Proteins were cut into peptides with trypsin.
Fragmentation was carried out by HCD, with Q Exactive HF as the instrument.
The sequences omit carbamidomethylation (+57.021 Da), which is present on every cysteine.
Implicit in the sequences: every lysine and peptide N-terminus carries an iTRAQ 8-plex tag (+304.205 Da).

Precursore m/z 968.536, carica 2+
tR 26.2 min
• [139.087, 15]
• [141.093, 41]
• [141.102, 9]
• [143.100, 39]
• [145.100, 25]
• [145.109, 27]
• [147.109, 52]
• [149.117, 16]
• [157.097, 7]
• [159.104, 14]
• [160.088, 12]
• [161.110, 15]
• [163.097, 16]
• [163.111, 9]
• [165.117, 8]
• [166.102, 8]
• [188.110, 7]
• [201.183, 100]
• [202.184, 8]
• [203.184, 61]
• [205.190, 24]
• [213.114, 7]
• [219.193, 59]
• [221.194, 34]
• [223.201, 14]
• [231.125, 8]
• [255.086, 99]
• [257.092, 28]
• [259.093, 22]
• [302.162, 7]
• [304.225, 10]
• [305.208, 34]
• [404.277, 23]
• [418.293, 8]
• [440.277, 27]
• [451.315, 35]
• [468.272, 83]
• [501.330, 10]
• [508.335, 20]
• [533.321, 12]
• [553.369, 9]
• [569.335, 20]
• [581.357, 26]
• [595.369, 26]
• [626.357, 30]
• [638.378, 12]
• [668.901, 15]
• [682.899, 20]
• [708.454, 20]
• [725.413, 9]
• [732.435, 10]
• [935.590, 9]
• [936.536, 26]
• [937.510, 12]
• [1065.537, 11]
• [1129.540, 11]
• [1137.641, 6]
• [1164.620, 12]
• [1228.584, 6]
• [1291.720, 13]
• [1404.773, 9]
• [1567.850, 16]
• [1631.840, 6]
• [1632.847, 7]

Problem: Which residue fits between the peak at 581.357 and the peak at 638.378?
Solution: Gap: 57.021 | Match: glycine (G) | Residue mass: 57.021

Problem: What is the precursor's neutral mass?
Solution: Neutral mass = 2 × (m/z − 1.00728) = 1935.057 Da.

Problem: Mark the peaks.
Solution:
y1 +K: 451.32
y2 +G: 508.34
y3 +S: 595.37
y4 +L: 708.45
y7 +GAV: 935.59
b1 +Y: 468.27
b2 +L: 581.36
b3 +G: 638.38
b4 +S: 725.41
b8: 1129.54
b9-CH4SO: 1164.62
a1: 440.28
a2: 553.37
precursor-CH4SO^2: 936.54
whole tag: 305.21

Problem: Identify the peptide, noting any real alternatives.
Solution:
- YLGSM(+15.99)EGAVLSGK (confidence 99%)